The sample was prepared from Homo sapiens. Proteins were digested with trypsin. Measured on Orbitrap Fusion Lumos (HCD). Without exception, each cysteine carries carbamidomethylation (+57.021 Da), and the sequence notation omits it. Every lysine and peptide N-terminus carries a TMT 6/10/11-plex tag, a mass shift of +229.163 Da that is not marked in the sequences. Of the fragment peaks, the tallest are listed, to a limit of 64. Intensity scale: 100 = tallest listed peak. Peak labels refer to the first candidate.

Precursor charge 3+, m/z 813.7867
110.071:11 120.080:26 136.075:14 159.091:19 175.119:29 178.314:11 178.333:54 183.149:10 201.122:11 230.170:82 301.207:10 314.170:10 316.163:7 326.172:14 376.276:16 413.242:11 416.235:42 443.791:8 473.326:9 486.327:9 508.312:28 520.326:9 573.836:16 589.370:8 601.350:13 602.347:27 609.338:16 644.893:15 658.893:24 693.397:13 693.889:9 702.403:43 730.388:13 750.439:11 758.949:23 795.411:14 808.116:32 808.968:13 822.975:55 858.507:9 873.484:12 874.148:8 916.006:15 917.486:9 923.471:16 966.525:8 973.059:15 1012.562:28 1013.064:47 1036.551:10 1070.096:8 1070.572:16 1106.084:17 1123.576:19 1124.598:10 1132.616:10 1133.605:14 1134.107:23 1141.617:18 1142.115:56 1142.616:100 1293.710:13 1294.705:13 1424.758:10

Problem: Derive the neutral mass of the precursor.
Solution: First m/z − 1.00728, then × 3: 2438.338 Da.

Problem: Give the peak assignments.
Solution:
175.119,y_1
609.338,y_5
795.411,y_6
923.471,y_7
1036.551,y_8
1123.576,y_9
1293.710,y_11
1424.758,y_12
1012.562,y_15^2+
1070.096,y_16^2+
301.207,b_1
416.235,b_2
443.791,b_4^2+
508.312,b_5^2+
573.836,b_6^2+
602.347,b_7^2+
658.893,b_8^2+
702.403,b_9^2+
758.949,b_10^2+
822.975,b_11^2+
916.006,b_12^2+
316.163,y_3-NH3
693.397,b_9-H2O^2+
693.889,b_9-NH3^2+
750.439,b_10-NH3^2+
1124.598,b_16-NH3^2+
808.116,precursor-NH3^3+
201.122,internal LS
136.075,immonium Y
159.091,immonium W
230.170,cleaved tag
1013.064,y_15^2+ isotope
1294.705,y_11 isotope

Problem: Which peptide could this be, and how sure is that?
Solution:
1. ADIKEMGLSLQWLYSAR	confident, 99%

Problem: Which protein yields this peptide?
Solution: Transferrin receptor protein 1 (TFRC, P02786), residues 630 to 646.

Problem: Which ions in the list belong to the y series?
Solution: y1, y5, y6, y7, y8, y9, y11, y12, y15 and y16.